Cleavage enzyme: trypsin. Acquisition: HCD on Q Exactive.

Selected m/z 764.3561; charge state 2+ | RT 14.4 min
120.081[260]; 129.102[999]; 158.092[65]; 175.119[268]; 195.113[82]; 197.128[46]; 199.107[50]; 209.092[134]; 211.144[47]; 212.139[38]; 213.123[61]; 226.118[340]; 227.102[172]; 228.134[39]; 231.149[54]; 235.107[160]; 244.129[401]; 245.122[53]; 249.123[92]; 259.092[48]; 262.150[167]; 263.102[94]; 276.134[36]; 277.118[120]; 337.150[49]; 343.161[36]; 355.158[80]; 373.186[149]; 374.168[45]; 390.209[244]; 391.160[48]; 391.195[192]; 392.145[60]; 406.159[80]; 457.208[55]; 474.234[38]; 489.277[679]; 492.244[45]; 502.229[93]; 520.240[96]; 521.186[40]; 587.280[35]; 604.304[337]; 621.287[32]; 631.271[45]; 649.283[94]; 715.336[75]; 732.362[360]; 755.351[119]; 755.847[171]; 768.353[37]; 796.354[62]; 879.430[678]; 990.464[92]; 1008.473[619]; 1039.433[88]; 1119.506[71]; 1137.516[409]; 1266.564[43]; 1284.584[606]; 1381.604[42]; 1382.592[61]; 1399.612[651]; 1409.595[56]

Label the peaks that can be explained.
175.119 y(1) +R | 262.150 y(2) +S | 390.209 y(3) +Q | 489.277 y(4) +V | 604.304 y(5) +D | 732.362 y(6) +Q | 879.430 y(7) +F | 1008.473 y(8) +E | 1137.516 y(9) +E | 1284.584 y(10) +F | 1399.612 y(11) +D | 244.129 b(2) +KD | 391.195 b(3) +F | 520.240 b(4) +E | 649.283 b(5) +E | 796.354 b(6) +F | 1039.433 b(8) +QD | 1266.564 b(10) +VQ | 158.092 y(1)-NH3 | 245.122 y(2)-NH3 | 587.280 y(5)-NH3 | 715.336 y(6)-NH3 | 990.464 y(8)-H2O | 1119.506 y(9)-H2O | 1381.604 y(11)-H2O | 1382.592 y(11)-NH3 | 226.118 b(2)-H2O | 227.102 b(2)-NH3 | 373.186 b(3)-H2O | 374.168 b(3)-NH3 | 502.229 b(4)-H2O | 631.271 b(5)-H2O | 492.244 a(4) | 621.287 a(5) | 768.353 a(6) | 755.351 parent-H2O 2+ | 755.847 parent-NH3 2+ | 228.134 int VQ | 235.107 int DF-CO | 249.123 int FE-CO | 259.092 int EE | 263.102 int DF | 276.134 int FQ | 277.118 int FE | 343.161 int QDV | 391.160 int FQD | 392.145 int DFE | 406.159 int FEE | 521.186 int DFEE | 120.081 imm. F

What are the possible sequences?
{"KDFEEFQDVQSR": 0.99}

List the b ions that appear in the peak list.
b2, b3, b4, b5, b6, b8 and b10.

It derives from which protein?
Phenylacetate--CoA ligase (Cthe_2792, A3DJ62, Acetivibrio thermocellus), residues 114 to 125.

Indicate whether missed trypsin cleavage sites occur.
1, C-terminal to K1.

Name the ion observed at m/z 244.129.
Ion b(2) is the peak at m/z 244.129: the first 2 residues (KD), charge 1+.